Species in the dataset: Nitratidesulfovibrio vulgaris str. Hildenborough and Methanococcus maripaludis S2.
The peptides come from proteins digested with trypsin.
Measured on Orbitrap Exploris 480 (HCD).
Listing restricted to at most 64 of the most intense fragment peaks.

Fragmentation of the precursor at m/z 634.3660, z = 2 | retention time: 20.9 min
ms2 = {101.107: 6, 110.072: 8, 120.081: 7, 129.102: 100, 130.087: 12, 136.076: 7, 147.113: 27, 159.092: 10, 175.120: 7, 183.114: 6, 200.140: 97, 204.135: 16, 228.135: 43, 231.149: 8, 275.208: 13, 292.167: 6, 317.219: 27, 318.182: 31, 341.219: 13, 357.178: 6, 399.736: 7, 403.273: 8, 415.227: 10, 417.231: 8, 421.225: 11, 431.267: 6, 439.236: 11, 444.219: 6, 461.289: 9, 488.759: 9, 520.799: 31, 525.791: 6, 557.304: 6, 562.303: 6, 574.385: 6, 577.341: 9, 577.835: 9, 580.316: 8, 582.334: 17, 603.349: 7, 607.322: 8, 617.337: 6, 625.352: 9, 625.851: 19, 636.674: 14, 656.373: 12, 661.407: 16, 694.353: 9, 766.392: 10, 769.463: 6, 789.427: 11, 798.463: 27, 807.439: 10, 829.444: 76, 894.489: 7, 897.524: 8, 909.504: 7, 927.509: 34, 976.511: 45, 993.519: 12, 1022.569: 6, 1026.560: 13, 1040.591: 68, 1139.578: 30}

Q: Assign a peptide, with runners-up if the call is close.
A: NILEHSLWKK - confident

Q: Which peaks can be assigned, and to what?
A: 147.113 is y1+, 275.208 is y2+, 461.289 is y3+, 661.407 is y5+, 798.463 is y6+, 399.736 is y6++, 927.509 is y7+, 1040.591 is y8+, 520.799 is y8++, 577.341 is y9++, 228.135 is b2+, 341.219 is b3+, 607.322 is b5+, 694.353 is b6+, 807.439 is b7+, 993.519 is b8+, 129.102 is y1-H2O+, 130.087 is y1-NH3+, 909.504 is y7-H2O+, 789.427 is b7-H2O+, 200.140 is a2+, 625.352 is parent-H2O++, 625.851 is parent-NH3++, 101.107 is immonium K, 110.072 is immonium H, 159.092 is immonium W
Looks chimeric with: KYFPESEVLR [z=2] - 175.120 is y1+, 292.167 is b2+, 439.236 is b3+, 603.349 is y5+, 829.444 is y7+, 976.511 is y8+, 1139.578 is y9+